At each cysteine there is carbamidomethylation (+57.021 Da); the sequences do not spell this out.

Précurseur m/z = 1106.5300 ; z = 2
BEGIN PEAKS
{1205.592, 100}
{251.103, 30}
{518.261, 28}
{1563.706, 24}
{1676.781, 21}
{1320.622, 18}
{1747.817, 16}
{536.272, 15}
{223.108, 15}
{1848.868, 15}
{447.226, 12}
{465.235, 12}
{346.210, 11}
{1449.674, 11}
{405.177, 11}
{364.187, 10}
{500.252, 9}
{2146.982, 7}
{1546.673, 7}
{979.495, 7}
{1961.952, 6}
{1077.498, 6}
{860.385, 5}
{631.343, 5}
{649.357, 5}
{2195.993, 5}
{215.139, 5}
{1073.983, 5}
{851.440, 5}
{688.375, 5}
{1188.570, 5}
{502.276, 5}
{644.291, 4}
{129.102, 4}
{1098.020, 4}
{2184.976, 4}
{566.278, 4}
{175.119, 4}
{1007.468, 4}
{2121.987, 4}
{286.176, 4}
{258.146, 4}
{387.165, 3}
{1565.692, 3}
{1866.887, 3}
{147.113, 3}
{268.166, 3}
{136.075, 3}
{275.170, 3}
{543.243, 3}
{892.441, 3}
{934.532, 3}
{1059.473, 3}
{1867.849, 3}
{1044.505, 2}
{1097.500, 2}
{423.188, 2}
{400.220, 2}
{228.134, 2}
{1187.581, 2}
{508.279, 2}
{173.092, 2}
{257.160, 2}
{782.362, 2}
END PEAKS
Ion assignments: y1 (147.113) | y2 (275.170) | y3 (346.210) | y6 (688.375) | y7 (851.440) | y8 (979.495) | y10 (1205.592) | y11 (1320.622) | y12 (1449.674) | y13 (1563.706) | y13 2+ (782.362) | y14 (1676.781) | y15 (1747.817) | y16 (1848.868) | y17 (1961.952) | b2 (251.103) | b3 (364.187) | b4 (465.235) | b5 (536.272) | b6 (649.357) | b8 (892.441) | b9 (1007.468) | y1-H2O (129.102) | y2-H2O (257.160) | y2-NH3 (258.146) | y10-H2O (1187.581) | y10-NH3 (1188.570) | y13-NH3 (1546.673) | b4-H2O (447.226) | b5-H2O (518.261) | b6-H2O (631.343) | a2 (223.108) | a5 (508.279) | p-NH3 2+ (1098.020) | int. TA (173.092) | int. IT (215.139) | int. LN (228.134) | int. ITA-H2O (268.166) | int. ITA (286.176) | int. TALN (400.220) | immonium Y (136.075)
First choice: SYITALNEDPEQYRADAQK
Reliability: confident
Source protein: Protein THYLAKOID FORMATION1, chloroplastic (LOC100839581, A0A0Q3RRV6); Species: Brachypodium distachyon; Neutral mass: 2211.045 Da

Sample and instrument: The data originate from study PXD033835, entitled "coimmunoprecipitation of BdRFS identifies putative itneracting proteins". Source organism: Brachypodium distachyon. Sample details: material: leaf; health: healthy; extract: co-immunoprecipitation eluate, in-gel trypsin digest. Cleaved with trypsin. Note that the instrument was Q Exactive HF. Fragments with a clear isotope pattern were recalculated as singly charged ions.